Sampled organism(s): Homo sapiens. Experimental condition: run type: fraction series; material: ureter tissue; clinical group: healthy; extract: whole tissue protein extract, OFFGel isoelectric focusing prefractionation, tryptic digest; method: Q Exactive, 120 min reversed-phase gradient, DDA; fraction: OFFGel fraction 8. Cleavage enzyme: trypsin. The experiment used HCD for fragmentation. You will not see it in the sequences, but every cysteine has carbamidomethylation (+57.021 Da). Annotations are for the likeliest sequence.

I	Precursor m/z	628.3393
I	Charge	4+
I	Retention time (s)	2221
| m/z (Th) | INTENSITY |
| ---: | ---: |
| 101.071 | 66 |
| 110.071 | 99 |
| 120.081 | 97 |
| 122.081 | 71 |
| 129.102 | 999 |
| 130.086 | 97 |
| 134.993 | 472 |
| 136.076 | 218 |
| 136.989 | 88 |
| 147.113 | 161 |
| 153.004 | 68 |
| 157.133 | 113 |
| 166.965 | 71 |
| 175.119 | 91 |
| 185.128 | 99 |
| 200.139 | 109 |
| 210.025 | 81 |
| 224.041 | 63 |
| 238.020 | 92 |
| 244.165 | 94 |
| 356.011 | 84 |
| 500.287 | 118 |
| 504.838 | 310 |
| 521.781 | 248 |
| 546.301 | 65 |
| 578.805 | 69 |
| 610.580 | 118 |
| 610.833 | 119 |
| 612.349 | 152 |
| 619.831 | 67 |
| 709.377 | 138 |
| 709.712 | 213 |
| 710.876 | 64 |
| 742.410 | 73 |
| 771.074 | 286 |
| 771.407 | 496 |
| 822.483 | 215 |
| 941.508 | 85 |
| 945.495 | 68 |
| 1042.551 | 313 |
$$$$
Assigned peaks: y1 +K 147.113, y8 945.495, y9 +P 1042.551, y9(2+) 521.781, y18(3+) 709.377, y20(3+) +GQ 771.074, y21(4+) +K 610.580, b2 +AK 200.139, b10(2+) 546.301, y1-H2O 129.102, y1-NH3 130.086, y11-H2O(2+) 619.831, b3-H2O(2+) 120.081, imm Q 101.071, imm Y 136.076, y21(4+) iso1 610.833, y18(3+) iso1 709.712, y20(3+) iso1 771.407
First choice: AKGQPREPQVYTLPPSRDELTK [90%]
Modified residues: none
Chemical formula: C110H180N32O35
Intensity explained: 59%
Cleavages seen: 7 of 21
Observed mass: 2509.328 Da
Stretches of unproven order: G3-Q4, P5-V10, Y11-L13, P15-T21